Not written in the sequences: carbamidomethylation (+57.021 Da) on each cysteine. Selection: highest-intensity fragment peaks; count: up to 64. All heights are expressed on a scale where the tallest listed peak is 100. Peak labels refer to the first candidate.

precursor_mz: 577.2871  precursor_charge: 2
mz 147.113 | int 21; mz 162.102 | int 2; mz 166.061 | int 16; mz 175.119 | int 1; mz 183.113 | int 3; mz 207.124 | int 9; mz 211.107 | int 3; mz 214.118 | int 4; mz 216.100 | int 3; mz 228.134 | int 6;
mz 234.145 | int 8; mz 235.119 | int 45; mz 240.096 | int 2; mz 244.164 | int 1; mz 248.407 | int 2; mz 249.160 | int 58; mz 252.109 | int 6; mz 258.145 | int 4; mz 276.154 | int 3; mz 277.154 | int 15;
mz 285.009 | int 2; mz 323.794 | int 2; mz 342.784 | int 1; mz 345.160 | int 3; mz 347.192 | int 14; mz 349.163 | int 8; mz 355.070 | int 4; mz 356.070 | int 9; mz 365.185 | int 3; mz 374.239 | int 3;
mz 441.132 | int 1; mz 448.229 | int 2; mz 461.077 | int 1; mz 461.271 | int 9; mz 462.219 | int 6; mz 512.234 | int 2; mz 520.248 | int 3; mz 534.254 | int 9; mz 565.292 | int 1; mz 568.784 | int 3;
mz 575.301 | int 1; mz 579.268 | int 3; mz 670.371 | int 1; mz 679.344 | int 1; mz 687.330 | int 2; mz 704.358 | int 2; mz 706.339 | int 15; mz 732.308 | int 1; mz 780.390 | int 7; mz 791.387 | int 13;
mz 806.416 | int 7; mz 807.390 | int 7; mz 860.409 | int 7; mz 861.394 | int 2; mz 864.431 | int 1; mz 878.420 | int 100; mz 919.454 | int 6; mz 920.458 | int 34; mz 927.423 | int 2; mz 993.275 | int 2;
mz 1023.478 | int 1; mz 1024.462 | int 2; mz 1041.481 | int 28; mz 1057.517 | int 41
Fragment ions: 147.11 is y_1 +K, 276.15 is y_2 +E, 347.19 is y_3 +A, 462.22 is y_4 +D, 575.30 is y_5 +I, 706.34 is y_6 +M, 919.45 is y_8 +NV, 235.12 is b_2 +PH, 349.16 is b_3 +N, 448.23 is b_4 +V, 579.27 is b_5 +M, 807.39 is b_7 +ID, 878.42 is b_8 +A, 258.15 is y_2-H2O, 345.16 is y_6-NH3++, 520.25 is y_9-NH3++, 860.41 is b_8-H2O, 861.39 is b_8-NH3, 207.12 is a_2, 214.12 is NV internal, 252.11 is HN internal
Leading candidate: PHNVMIDAEK (prob. 99%)
Modified residues: none
Molecular formula: C49H80N14O16S
Calculated monoisotopic mass: 1152.5597 Da
Precursor mass error: -0.1 ppm
Share of listed intensity explained: 46%
Cleavages seen: 8 of 9
Protein match: Casein kinase II subunit alpha (kin-3, P18334)
Position in protein: 158-167
Organism: Caenorhabditis elegans
Observed mass: 1152.560 Da
Residues whose order the peaks leave open: P1-H2

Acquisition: The sample was obtained from Caenorhabditis elegans. The sample: material: whole worm lysate, RNA bait pulldown; time: gravid adult; medium: NGM plates with E. coli HB101. Cleavage enzyme: trypsin. Source instrument: Q Exactive. The peak lists were processed by MaxQuant, which moves fragments of known charge to their 1+ m/z.